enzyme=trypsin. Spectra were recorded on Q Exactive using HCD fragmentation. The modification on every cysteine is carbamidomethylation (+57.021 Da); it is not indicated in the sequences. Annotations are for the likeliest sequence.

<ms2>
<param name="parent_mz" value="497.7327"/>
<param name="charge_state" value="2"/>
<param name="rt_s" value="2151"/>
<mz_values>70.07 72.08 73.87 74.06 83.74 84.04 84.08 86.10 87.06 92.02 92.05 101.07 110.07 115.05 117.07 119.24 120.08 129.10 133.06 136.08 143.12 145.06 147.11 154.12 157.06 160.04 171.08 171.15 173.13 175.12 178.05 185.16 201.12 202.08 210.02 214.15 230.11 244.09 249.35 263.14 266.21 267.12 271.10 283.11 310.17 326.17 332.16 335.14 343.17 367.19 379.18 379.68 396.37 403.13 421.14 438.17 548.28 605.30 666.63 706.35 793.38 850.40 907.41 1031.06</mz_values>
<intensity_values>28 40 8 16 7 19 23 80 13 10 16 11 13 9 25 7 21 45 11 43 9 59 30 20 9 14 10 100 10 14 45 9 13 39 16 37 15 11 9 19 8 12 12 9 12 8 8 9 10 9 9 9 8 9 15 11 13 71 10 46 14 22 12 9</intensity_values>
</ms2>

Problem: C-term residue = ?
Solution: Residue: phenylalanine (F).

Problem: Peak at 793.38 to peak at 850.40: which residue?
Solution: A residue mass of 57.02, that of glycine (G), matches the observed gap of 57.02.

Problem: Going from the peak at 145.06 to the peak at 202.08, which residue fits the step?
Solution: For a gap of 57.02, the match is glycine (G), with residue mass 57.02.

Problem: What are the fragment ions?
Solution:
70.07: immonium P
74.06: immonium T
84.04: immonium E-H2O
117.07: a(2)
120.08: immonium F
145.06: b(2)
202.08: b(3)
263.14: y(2)
271.10: b(4)-H2O
343.17: internal GER
548.28: y(4)
605.30: y(5)
706.35: y(6)
793.38: y(7)
850.40: y(8)
907.41: y(9)

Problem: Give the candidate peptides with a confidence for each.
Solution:
1) SGGSTGERPF	99%